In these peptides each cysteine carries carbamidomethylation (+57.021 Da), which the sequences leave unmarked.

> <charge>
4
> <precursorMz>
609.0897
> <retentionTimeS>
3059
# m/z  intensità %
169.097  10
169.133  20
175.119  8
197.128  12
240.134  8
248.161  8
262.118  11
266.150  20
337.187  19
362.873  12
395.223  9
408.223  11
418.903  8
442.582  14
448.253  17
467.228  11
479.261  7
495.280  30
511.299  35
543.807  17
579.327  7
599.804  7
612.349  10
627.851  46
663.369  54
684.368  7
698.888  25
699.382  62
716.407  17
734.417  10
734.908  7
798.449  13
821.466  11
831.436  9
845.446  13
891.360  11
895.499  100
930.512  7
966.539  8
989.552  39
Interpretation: PASIGRPAAPAPPAAAAAPVSTPAAPR [99%]
Mods: none; Chemical formula: C108H177N33O31; Precursor mass error: +0.4 ppm; Matched intensity: 78%; Source protein: Uncharacterized protein (Esi_0048_0111, D7G2R0)
Peak identities:
169.10 → b2
169.13 → internal-PV-CO
175.12 → y1
197.13 → internal-PV
240.13 → internal-PAA
266.15 → internal-PAP
337.19 → internal-PAAP
408.22 → b5-H2O
448.25 → y9++
479.26 → internal-PPAAAA
495.28 → b11++
511.30 → y5
543.81 → b12++
612.35 → y6
627.85 → b14++
663.37 → b15++
698.89 → b16++
699.38 → y7
798.45 → y8
821.47 → b9
895.50 → y9
966.54 → y10
989.55 → b11

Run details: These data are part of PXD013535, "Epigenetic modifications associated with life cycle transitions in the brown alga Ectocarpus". Taxon: Ectocarpus siliculosus. Recorded for this sample: strain: Ec32; material: histones from isolated nuclei; extract: acid-extracted histones, SDS-PAGE gel band, protease digest. Proteins were subjected to digestion with trypsin. Peptides were fragmented with HCD and the spectra were recorded on Q Exactive HF-X.